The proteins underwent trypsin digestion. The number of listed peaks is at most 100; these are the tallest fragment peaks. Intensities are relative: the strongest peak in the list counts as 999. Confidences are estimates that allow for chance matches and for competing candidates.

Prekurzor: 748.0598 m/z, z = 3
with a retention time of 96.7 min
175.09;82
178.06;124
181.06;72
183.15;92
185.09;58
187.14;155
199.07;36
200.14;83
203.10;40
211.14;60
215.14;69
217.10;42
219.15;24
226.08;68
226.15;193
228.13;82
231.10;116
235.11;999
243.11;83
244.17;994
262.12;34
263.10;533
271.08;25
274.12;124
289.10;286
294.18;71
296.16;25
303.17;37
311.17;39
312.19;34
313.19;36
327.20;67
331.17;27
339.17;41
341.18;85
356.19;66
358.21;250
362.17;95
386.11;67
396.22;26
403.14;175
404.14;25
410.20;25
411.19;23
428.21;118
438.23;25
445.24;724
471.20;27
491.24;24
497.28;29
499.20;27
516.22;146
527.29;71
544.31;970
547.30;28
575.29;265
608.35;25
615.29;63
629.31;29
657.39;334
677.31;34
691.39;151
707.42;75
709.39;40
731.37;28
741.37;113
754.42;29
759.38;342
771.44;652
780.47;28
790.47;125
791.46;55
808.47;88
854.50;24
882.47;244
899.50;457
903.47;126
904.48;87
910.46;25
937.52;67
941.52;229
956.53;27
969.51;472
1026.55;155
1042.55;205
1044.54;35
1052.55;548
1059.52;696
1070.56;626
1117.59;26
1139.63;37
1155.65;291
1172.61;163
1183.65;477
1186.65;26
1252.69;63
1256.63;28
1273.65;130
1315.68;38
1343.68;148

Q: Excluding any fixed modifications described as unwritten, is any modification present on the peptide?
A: Yes, it carries carbamidomethylation on C12.

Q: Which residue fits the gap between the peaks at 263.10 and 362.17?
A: Taking the difference yields 99.07, in agreement with valine (V), residue mass 99.07.

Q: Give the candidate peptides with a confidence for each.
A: DFVGRPSPLTLC(+57.02)QNIVSNPK
Confidence: firm, 99%

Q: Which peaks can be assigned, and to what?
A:
* 244.17 = y(2)
* 358.21 = y(3)
* 445.24 = y(4)
* 544.31 = y(5)
* 657.39 = y(6)
* 771.44 = y(7)
* 899.50 = y(8)
* 1059.52 = y(9)
* 1172.61 = y(10)
* 1273.65 = y(11)
* 263.10 = b(2)
* 362.17 = b(3)
* 575.29 = b(5)
* 759.38 = b(7)
* 969.51 = b(9)
* 1070.56 = b(10)
* 1183.65 = b(11)
* 1343.68 = b(12)
* 226.15 = y(2)-H2O
* 341.18 = y(3)-NH3
* 428.21 = y(4)-NH3
* 527.29 = y(5)-NH3
* 882.47 = y(8)-NH3
* 1256.63 = y(11)-NH3
* 741.37 = b(7)-H2O
* 1052.55 = b(10)-H2O
* 235.11 = a(2)
* 547.30 = a(5)
* 941.52 = a(9)
* 1155.65 = a(11)
* 1315.68 = a(12)
* 183.15 = internal PL-CO
* 185.09 = internal PS
* 187.14 = internal LT-CO
* 200.14 = internal NI-CO
* 211.14 = internal PL
* 215.14 = internal LT
* 228.13 = internal NI
* 243.11 = internal QN
* 274.12 = internal LC(+57.02)
* 289.10 = internal C(+57.02)Q
* 294.18 = internal PLT-H2O
* 312.19 = internal PLT
* 327.20 = internal NIV
* 356.19 = internal QNI
* 403.14 = internal C(+57.02)QN
* 516.22 = internal LC(+57.02)QN

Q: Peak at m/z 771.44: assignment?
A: At m/z 771.44 the ion is y(7), which denotes the last 7 residues (NIVSNPK), charge 1+.

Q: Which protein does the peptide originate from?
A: Tryptophan synthase beta chain (trpB, P56142, Helicobacter pylori), residues 49 to 68.

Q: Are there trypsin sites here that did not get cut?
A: The peptide contains none.